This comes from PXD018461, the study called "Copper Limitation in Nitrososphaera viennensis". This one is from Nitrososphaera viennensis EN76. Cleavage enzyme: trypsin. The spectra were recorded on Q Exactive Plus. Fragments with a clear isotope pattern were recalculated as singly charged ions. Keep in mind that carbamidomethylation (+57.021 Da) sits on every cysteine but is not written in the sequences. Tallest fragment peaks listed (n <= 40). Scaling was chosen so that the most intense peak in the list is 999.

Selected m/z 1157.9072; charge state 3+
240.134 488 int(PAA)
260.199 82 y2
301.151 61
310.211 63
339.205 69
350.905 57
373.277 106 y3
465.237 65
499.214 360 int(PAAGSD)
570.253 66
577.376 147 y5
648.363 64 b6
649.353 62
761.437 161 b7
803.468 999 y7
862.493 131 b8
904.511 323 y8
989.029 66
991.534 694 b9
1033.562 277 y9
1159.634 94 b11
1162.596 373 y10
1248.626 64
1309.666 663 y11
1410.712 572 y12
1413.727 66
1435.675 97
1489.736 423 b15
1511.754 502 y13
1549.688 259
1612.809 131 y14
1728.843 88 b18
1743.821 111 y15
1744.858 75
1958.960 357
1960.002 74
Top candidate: KVMAFALTEPAAGSDPAAMTTTFEETPEGFLLK
Match confidence: 0.99
Modifications: none
Formula: C156H243N35O50S2
Calculated monoisotopic mass: 3470.6989 Da
Intensity explained: 82%
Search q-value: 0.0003
Protein: Putative acyl-CoA dehydrogenase (NVIE_002060, A0A060HCA3)
Location: 141-173